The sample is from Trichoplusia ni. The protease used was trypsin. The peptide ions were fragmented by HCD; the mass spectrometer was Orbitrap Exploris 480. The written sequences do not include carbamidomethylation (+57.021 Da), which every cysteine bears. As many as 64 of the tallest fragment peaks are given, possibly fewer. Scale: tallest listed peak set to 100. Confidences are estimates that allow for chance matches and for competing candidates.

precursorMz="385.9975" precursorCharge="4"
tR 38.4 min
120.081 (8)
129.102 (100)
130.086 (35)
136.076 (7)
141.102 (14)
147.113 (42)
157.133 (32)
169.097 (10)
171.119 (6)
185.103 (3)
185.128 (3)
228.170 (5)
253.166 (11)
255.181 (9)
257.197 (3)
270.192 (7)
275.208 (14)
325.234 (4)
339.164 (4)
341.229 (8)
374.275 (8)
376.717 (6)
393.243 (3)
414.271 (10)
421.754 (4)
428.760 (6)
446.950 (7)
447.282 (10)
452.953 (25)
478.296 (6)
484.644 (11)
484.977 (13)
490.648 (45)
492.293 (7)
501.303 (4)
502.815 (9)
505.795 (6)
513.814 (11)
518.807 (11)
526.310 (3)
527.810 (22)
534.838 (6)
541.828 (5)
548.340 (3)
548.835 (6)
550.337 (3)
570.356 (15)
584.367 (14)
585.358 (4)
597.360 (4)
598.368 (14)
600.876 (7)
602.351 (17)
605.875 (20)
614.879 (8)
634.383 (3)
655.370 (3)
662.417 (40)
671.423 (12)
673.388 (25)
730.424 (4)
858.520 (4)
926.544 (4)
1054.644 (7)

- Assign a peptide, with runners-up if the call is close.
  AIRPVYRPTIVKK, 99%

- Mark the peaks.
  {"129.102": "y_1-H2O", "490.648": "y_12+++", "147.113": "y_1", "130.086": "y_1-NH3", "157.133": "a_2", "452.953": "y_11+++", "527.810": "b_9++", "275.208": "y_2", "518.807": "b_9-H2O++", "502.815": "y_8++", "341.229": "b_3", "374.275": "y_3", "600.876": "y_10++", "136.076": "imm(Y)", "428.760": "b_7++", "171.119": "b_3++", "257.197": "y_2-H2O", "185.128": "b_2"}

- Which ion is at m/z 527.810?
  You are looking at b_9++ at m/z 527.810, which corresponds to the first 9 residues (AIRPVYRPT), charge 2+.

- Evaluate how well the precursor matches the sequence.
  From the calculated m/z, 385.9976, an error of -0.3 ppm follows.